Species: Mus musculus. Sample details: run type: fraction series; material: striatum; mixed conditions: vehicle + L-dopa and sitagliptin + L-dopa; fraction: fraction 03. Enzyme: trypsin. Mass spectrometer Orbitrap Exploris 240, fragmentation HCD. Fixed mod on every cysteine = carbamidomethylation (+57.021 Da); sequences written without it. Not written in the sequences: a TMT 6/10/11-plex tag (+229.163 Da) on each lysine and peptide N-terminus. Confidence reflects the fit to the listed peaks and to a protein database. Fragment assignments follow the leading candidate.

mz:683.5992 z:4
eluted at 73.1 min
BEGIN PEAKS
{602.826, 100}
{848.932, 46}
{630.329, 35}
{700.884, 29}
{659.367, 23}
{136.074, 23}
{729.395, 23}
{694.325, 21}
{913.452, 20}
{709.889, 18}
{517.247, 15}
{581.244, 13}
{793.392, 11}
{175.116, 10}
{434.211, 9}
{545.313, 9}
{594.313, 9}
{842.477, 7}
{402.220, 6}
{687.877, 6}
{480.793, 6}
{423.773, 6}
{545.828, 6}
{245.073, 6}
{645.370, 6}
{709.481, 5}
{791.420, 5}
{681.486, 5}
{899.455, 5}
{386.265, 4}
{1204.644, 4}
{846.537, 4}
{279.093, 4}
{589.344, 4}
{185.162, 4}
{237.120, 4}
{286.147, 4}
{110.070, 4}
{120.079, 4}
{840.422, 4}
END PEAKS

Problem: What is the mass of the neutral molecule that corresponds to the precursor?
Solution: 2730.368 Da, where the mass equals 4 times (m/z − 1.00728).

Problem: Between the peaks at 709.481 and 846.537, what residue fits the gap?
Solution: The residue mass of histidine (H) is 137.059, which matches the gap of 137.056.

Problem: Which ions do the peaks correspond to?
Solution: H immonium (110.070), Y immonium (136.074), y1 (175.116), int(ED) (245.073), int(YD) (279.093), y2-NH3 (286.147), b1 (386.265), b8 3+ (402.220), b5 2+ (423.773), y3 (434.211), b6 2+ (480.793), y4-CH4SO (517.247), b7 2+ (545.313), y4 (581.244), b8-NH3 2+ (594.313), b8 2+ (602.826), y5-CH4SO (630.329), b9 2+ (659.367), a4 (681.486), y5 (694.325), b10-H2O 2+ (700.884), b4 (709.481), b10 2+ (709.889), y6-CH4SO (729.395), b11 2+ (791.420), y6 (793.392), b12-NH3 2+ (840.422), y7-CH4SO (842.477), b5 (846.537), b12 2+ (848.932), b13 2+ (913.452), b8 (1204.644)

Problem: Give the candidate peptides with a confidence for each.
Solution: RIPIHNEDITYDELVLM[+15.9949]MQR, 0.85; or RIPIHNEDITYDELVLMM[+15.9949]QR, 0.10
The doubt is over which residue is modified.

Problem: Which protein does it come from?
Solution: TFG protein (Tfg, Q9Z1A1), residues 23 to 42.

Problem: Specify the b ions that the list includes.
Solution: b1, b4, b5, b6, b7, b8, b9, b10, b11, b12 and b13.

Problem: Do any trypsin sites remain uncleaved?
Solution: 1; cleavage was missed after R1.